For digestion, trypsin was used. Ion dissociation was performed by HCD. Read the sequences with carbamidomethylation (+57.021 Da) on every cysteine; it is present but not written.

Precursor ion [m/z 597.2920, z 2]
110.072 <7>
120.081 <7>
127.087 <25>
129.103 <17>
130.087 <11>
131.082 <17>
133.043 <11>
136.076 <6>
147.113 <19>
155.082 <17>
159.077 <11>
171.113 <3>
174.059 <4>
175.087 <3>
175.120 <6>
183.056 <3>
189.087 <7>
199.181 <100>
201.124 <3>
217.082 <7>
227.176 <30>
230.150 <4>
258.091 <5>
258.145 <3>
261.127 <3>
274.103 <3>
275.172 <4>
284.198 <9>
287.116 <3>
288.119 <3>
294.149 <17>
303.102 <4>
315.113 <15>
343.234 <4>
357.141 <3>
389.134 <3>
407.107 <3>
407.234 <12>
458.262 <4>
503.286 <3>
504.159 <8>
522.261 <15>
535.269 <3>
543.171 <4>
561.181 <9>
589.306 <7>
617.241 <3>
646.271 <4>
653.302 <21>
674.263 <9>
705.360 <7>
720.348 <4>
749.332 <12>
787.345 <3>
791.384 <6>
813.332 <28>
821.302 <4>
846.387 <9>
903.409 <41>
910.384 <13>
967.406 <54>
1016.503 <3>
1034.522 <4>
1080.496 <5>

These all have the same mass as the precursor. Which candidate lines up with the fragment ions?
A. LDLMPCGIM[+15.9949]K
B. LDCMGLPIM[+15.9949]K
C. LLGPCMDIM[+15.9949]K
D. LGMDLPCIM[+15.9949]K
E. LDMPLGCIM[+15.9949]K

C

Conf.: 0.99
Ions assigned: a2 (199.18), y8 (967.41), y8-CH4SO (903.41), b2 (227.18), y6 (813.33), internal GP-CO (127.09), y5 (653.30), y1 (147.11), y1-H2O (129.10), y2 (294.15), internal GP (155.08), internal GPC (315.11), y4 (522.26), y7 (910.38), y3 (407.23), y6-CH4SO (749.33), C(cam) immonium (133.04), y1-NH3 (130.09), b3 (284.20), y7-CH4SO (846.39), internal PCMD (504.16), y5-CH4SO (589.31), internal PC (258.09), y9 (1080.50), y3-CH4SO (343.23), y2-CH4SO (230.15), y4-CH4SO (458.26), internal PCMDI (617.24), internal IM[+15.9949] (261.13), internal LG (171.11), internal PCM (389.13), b7 (787.35), internal CMD (407.11)